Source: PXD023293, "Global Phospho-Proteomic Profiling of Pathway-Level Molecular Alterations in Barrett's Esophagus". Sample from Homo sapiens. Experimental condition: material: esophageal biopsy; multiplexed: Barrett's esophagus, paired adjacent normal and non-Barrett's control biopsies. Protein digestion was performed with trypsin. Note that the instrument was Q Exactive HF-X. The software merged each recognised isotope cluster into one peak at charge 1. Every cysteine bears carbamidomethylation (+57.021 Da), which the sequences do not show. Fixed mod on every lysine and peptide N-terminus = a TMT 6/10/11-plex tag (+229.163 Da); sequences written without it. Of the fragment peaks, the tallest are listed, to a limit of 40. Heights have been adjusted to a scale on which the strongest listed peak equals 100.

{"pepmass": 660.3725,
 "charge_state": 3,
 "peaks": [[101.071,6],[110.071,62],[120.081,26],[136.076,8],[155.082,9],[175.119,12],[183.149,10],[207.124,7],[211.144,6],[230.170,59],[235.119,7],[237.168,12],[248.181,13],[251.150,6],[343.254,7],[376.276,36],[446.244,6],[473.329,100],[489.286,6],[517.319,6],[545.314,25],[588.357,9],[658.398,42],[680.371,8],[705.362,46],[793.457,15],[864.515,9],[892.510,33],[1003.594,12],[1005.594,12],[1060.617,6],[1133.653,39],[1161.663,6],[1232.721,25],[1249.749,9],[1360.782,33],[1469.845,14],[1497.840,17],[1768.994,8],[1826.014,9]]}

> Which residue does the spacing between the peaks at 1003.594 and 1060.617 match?
Gap: 57.023 | Match: glycine (G) | Residue mass: 57.021

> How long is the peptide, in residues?
16 amino acid residues.

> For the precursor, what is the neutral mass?
1978.096 Da, found by subtracting 1.00728 from the m/z and multiplying the difference by 3.

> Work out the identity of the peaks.
mz,ion
101.071,imm. Q
136.076,imm. Y
175.119,y1
230.170,cleaved tag
489.286,b3
680.371,y5
705.362,b5
793.457,y6
1003.594,y8
1060.617,y9
1161.663,y10

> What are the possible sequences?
{"STATDITGPIILQTYR": "99%"}

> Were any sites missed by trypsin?
Count: 0.

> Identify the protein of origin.
Putative neutrophil cytosol factor 1B (NCF1B, A6NI72), residues 148 to 163; the same sequence is also encoded elsewhere (other genes: 2).

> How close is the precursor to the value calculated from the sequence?
The calculated m/z is 660.3719, so the error is +0.9 ppm.

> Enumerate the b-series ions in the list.
b3 and b5.